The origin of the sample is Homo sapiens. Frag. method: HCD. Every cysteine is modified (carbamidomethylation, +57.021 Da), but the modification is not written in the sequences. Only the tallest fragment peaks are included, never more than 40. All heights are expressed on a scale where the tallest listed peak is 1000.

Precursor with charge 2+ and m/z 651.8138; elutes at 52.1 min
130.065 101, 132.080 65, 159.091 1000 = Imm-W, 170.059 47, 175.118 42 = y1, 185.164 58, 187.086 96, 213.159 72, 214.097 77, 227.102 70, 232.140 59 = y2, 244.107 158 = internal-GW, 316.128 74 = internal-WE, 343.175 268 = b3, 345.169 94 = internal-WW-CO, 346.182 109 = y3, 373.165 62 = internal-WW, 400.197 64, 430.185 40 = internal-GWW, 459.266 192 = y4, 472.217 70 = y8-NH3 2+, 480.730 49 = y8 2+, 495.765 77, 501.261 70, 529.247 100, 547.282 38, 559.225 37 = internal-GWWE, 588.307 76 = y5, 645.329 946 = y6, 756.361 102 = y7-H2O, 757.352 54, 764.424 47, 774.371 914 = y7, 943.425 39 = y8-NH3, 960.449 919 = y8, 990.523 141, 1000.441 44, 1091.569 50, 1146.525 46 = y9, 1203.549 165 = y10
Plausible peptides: {"VGWWEGELNGR": "99%"}
Modified residues: none
Chemical formula: C59H83N17O17
Explained intensity: 81%
Bonds covered: 10 of 10
Species: Homo sapiens